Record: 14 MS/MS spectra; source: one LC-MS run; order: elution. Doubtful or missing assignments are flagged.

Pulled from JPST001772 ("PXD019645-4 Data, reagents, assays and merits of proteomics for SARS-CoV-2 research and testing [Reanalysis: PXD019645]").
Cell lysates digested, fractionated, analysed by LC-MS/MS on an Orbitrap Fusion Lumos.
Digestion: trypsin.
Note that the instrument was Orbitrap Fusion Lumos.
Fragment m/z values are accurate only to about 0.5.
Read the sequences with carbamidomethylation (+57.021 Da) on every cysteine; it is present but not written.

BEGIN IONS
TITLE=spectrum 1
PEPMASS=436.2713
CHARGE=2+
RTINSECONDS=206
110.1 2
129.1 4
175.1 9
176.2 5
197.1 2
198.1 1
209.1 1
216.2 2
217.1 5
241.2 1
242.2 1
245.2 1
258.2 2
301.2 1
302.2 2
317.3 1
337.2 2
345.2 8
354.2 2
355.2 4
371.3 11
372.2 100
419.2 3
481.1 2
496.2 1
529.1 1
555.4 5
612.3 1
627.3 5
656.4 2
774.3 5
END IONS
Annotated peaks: y1 at 175.1 | b2 at 216.2 | y3 at 345.2 | y5 at 555.4 | y6 at 656.4
Plausible peptides:
1. SKTPLVAR (prob. 0.30)
2. KENKPKK (prob. 0.25)
3. other (prob. 0.45)
More than one sequence is compatible with the scan.

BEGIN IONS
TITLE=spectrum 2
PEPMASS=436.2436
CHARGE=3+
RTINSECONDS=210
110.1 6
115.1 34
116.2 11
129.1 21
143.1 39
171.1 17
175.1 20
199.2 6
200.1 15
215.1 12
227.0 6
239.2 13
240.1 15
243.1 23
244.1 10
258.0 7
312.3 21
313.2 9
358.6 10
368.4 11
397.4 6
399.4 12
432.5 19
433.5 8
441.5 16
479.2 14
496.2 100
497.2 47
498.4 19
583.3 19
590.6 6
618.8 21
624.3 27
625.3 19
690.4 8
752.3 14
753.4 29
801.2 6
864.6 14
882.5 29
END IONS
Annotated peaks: imm H at 110.1 | a2 at 115.1 | b2 at 143.1 | y1 at 175.1 | b3 at 200.1 | y2 at 312.3 | b8-H2O++ at 397.4 | y3 at 399.4 | y7++ at 441.5 | y4-NH3 at 479.2 | y4 at 496.2 | y10++ at 583.3 | y11++ at 618.8 | y5 at 624.3 | y6 at 752.3
Plausible peptides:
1. AAGLLEQKPSHR (prob. 0.90)
Chemical formula: C56H95N19O17
Order not fixed by the main ion series: none

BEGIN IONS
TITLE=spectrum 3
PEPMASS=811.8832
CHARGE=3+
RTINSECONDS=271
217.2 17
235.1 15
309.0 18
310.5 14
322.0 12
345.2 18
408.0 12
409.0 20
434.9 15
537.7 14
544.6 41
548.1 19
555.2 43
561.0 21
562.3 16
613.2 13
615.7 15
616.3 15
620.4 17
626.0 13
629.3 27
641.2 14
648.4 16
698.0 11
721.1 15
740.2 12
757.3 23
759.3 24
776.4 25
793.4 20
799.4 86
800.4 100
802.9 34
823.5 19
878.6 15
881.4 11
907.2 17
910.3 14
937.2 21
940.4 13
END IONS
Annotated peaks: no ion series assigned
Plausible peptides: none found

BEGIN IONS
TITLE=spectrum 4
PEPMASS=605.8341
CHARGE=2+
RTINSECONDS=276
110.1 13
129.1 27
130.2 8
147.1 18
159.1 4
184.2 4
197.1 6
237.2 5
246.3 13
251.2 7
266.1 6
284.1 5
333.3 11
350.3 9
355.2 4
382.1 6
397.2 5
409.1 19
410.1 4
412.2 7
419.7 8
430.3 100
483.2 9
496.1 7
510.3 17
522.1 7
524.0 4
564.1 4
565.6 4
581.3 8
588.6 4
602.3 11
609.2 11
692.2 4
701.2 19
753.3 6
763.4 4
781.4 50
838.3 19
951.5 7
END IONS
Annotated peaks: imm H at 110.1 | y1-H2O at 129.1 | y1 at 147.1 | y2 at 246.3 | y3 at 333.3 | b3-H2O at 355.2 | y4-H2O at 412.2 | y8++ at 419.7 | y4 at 430.3 | b9++ at 483.2 | b4 at 510.3 | a5 at 581.3 | y6 at 602.3 | b5 at 609.2 | y7 at 701.2 | a7 at 753.3 | b7-H2O at 763.4 | b7 at 781.4 | y8 at 838.3 | y9 at 951.5
Plausible peptides:
1. KMLHVGDPSVK (prob. 0.99)
Chemical formula: C53H91N15O15S
Order not fixed by the main ion series: K1-M2, G6-D7

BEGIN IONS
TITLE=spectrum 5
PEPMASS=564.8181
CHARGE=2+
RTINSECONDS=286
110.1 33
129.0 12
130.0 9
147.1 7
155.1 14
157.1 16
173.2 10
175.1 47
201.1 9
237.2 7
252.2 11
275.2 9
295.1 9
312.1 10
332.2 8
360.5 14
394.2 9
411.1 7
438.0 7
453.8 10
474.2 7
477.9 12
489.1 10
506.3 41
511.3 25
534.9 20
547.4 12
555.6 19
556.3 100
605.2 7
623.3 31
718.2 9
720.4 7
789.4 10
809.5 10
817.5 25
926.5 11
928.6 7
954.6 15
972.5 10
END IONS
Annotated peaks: imm H at 110.1 | a1 at 129.0 | y1-H2O at 157.1 | y1 at 175.1 | y2-NH3 at 295.1 | y2 at 312.1 | y3-NH3 at 394.2 | y3 at 411.1 | b8++ or y8-H2O++ at 477.9 | b4 at 506.3 | parent-H2O++ at 556.3 | b5 at 605.2 | y5 at 623.3 | b6 at 718.2 | y6-H2O at 720.4 | y7 at 809.5 | b7 at 817.5 | b8 at 954.6 | y8 at 972.5
Plausible peptides:
1. RYADVIVHR (prob. 0.99)
Chemical formula: C50H81N17O13
Order not fixed by the main ion series: A3-D4

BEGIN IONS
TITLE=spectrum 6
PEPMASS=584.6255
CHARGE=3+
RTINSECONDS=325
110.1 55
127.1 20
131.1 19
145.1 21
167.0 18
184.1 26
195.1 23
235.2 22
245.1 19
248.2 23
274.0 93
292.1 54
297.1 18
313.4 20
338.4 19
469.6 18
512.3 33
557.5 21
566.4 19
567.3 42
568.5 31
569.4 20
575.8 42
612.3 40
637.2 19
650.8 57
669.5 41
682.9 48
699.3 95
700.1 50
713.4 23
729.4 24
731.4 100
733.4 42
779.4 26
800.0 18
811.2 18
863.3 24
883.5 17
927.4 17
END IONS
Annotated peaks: no ion series assigned
Plausible peptides: unknown

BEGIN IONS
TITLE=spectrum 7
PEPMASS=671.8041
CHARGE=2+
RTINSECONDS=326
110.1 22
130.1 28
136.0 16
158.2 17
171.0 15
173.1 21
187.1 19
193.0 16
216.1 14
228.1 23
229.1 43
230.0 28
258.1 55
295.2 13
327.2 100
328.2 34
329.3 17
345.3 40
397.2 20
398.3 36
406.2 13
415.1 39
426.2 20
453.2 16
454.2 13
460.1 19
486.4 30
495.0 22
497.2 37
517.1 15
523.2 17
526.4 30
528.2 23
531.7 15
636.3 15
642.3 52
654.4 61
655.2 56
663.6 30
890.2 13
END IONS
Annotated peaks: no ion series assigned
Plausible peptides: not identified

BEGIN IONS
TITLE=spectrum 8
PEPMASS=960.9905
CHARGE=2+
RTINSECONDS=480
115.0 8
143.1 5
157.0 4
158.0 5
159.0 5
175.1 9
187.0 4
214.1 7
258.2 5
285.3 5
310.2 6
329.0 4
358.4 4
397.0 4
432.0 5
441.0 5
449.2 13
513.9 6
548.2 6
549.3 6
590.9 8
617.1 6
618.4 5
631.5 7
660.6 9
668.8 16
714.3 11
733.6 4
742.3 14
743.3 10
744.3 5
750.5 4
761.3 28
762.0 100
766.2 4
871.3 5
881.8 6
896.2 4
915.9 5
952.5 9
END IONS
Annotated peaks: no ion series assigned
Plausible peptides: no peptide assigned

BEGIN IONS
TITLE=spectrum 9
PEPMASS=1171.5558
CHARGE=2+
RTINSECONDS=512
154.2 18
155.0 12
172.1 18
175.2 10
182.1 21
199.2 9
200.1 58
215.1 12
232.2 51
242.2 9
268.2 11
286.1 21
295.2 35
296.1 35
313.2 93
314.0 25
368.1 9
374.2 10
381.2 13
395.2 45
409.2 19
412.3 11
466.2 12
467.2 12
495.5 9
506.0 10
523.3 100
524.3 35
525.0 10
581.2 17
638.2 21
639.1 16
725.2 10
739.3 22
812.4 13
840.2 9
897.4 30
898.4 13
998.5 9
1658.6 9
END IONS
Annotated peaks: a2 at 172.1 | y1 at 175.2 | b2-H2O at 182.1 | b2 at 200.1 | y2-NH3 at 215.1 | y2 at 232.2 | b3-H2O at 295.2 | b3-NH3 at 296.1 | b3 at 313.2 | y3 at 395.2 | b4-NH3 at 409.2 | b5-NH3 at 466.2 | y4 at 523.3 | y4 isotope at 524.3 | b6-NH3 at 581.2 | y5 at 638.2 | b8-NH3 at 725.2 | y6 at 739.3 | b9-NH3 at 812.4 | y7 at 840.2 | y8 at 897.4 | y8 isotope at 898.4 | y9 at 998.5
Plausible peptides:
1. QALLGDSGSQNWSTGTTDKYGR (prob. 0.99)
Chemical formula: C98H152N30O37
Order not fixed by the main ion series: Q1-A2, L4-S13

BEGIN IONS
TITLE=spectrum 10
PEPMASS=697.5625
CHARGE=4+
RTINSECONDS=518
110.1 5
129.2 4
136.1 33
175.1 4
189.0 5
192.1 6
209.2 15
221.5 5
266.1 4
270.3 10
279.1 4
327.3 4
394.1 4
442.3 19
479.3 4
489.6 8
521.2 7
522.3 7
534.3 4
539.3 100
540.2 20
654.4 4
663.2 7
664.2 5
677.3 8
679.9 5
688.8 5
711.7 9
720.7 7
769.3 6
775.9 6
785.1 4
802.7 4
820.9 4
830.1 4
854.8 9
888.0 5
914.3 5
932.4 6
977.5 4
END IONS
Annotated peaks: imm H at 110.1 | imm Y at 136.1 | y1 at 175.1 | b2 at 209.2 | b3 at 266.1 | y5++ or y2-H2O at 270.3 | y3-H2O at 327.3 | y4 at 442.3 | b6 at 534.3 | y5 at 539.3 | y5 isotope at 540.2 | y6 at 654.4 | b13++ at 677.3 | b14-H2O++ or b20+++ at 711.7 | b14++ at 720.7 | y7 at 769.3 | b15-H2O++ at 775.9 | b15++ at 785.1 | b17-H2O++ at 854.8 | y8 at 932.4
Plausible peptides:
1. AHGGPNFMM[Oxidation]HSGISQASEYDDPPGLR (prob. 0.55)
2. AHGGPNFM[Oxidation]MHSGISQASEYDDPPGLR (prob. 0.40)
Localization is not certain.

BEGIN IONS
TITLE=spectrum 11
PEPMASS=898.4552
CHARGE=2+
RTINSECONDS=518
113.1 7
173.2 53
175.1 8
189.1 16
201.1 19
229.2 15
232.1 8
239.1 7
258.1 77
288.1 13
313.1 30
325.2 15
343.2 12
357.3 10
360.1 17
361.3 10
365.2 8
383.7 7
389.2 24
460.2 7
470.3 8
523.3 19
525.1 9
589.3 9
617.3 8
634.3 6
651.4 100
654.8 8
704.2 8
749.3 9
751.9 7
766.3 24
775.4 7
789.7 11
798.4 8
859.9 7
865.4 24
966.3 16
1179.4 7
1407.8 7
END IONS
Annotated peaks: a2 at 173.2 | y1 at 175.1 | b2 at 201.1 | y2 at 232.1 | b3 at 258.1 | y3-NH3 at 343.2 | y3 at 360.1 | b4 at 389.2 | a5 at 460.2 | b5-H2O at 470.3 | y4 at 523.3 | a6 at 589.3 | b6 at 617.3 | y5-NH3 at 634.3 | y5 at 651.4 | y11++ at 654.8 | y6-NH3 at 749.3 | y6 at 766.3 | y14++ at 798.4 | y7 at 865.4 | y8 at 966.3 | y12 at 1407.8
Plausible peptides:
1. SIGMVEVNTVDKYQGR (prob. 0.99)
Chemical formula: C76H126N22O26S
Order not fixed by the main ion series: S1-I2, V7-N8

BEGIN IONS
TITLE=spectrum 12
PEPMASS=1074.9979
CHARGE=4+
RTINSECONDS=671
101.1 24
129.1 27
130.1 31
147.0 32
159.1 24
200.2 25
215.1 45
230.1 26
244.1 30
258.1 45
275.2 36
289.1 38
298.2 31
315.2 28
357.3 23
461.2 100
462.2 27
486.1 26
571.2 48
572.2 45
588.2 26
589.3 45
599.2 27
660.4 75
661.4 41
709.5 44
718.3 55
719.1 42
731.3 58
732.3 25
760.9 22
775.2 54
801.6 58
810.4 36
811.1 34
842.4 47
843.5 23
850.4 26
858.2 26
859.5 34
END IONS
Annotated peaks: y1-H2O at 129.1 | y1 at 147.0 | imm W at 159.1 | a2 at 215.1 | y2 at 275.2 | y3 at 461.2 | y3 isotope at 462.2 | y4-H2O at 571.2 | y4 at 589.3 | y5 at 660.4 | y5 isotope at 661.4 | b12++ at 718.3 | y6 at 731.3 | y6 isotope at 732.3 | b13++ at 775.2 | b14++ at 810.4 | y7 at 859.5
Plausible peptides:
1. ELQSQHTHCAQDLAMKDELLCQLTQSNEEQAAQWQK (prob. 0.90)
Chemical formula: C178H282N54O64S3
Order not fixed by the main ion series: E1-D12, M15-E29

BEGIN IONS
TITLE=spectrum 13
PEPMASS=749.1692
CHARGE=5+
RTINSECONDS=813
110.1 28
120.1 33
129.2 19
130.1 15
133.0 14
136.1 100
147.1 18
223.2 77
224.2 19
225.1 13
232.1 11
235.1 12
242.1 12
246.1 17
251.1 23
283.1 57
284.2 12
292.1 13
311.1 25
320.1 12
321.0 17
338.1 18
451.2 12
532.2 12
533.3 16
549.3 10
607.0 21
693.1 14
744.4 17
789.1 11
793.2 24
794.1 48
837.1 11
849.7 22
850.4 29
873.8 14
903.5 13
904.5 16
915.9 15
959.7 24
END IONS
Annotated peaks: imm H at 110.1 | imm F at 120.1 | y1-H2O at 129.2 | imm Y at 136.1 | y1 at 147.1 | y2-H2O at 242.1 | a2 at 283.1 | b2 at 311.1 | y4 at 533.3 | y10++ at 607.0 | y13++ at 789.1 | y21+++ at 794.1
Plausible peptides:
1. FYACCLQYQEALSHPLALHLNPHTNMVCLLK (prob. 0.90)
Chemical formula: C167H257N45O45S4
Order not fixed by the main ion series: F1-Y2, A3-E10, A11-L18, H19-N21, P22-V27, C28-L30

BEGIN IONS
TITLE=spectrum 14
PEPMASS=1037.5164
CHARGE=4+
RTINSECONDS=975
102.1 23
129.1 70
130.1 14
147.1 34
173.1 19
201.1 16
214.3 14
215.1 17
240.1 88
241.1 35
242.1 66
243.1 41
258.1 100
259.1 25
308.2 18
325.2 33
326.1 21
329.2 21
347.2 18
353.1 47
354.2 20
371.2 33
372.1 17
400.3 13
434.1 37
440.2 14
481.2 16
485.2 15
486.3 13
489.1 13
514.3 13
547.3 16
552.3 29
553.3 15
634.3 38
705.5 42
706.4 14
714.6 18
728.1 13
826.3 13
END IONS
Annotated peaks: a1 at 102.1 | y1-H2O at 129.1 | y1 at 147.1 | b2-H2O at 240.1 | y2-H2O at 242.1 | b2 at 258.1 | y3-H2O at 329.2 | y3 at 347.2 | b3-H2O or y7++ at 353.1 | b3 at 371.2 | y4 at 434.1 | b4-H2O at 481.2 | y5 at 547.3 | b5-H2O at 552.3 | y6 at 634.3 | y7 at 705.5 | y7 isotope at 706.4
Plausible peptides:
1. EQIQAEQCLKENLEETLQLEIENCKEEIASISSLK (prob. 0.90)
Chemical formula: C174H292N46O66S2
Order not fixed by the main ion series: E1-Q2, Q4-I28, S33-L34